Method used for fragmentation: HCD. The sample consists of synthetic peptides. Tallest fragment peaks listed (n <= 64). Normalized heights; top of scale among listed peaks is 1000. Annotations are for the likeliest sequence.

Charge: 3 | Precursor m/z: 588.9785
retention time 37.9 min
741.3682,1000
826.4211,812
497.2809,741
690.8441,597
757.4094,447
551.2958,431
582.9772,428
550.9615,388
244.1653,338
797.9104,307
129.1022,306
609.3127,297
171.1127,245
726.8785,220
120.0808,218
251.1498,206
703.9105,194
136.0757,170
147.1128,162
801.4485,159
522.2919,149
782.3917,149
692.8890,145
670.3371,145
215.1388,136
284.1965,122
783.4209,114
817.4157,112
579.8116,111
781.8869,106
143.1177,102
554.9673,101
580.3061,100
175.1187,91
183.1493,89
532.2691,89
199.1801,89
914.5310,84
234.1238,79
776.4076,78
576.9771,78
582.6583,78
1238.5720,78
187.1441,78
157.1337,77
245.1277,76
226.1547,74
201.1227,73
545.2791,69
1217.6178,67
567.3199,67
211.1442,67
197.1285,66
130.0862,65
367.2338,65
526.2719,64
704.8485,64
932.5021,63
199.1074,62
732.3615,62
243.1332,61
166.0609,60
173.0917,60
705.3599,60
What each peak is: y1 +K (147.1128) | y2 +P (244.1653) | y8 (801.4485) | y9 +L (914.5310) | y12 +DGM (1217.6178) | y12 2+ (609.3127) | y13 2+ +Y (690.8441) | y14 2+ +T (741.3682) | y15 2+ +L (797.9104) | y16 2+ +G (826.4211) | b2 +LG (171.1127) | b3 +L (284.1965) | y1-H2O (129.1022) | y1-NH3 (130.0862) | y2-H2O (226.1547) | y14-H2O 2+ (732.3615) | y16-H2O 2+ (817.4157) | b4-H2O (367.2338) | a2 (143.1177) | p-H2O 3+ (582.9772) | int(LT-CO) (187.1441) | int(VP) (197.1285) | int(LS) (201.1227) | int(LT) (215.1388) | Imm-Y (136.0757)
What it could be:
- LGLTYDGMLSGEKGVPK	99%
Mods: none
Error: +0.5 ppm
Explained intensity: 52%
Backbone bonds with an ion: 9 of 16
Observed mass: 1763.914 Da
Residues whose order the peaks leave open: D6-M8, S10-V15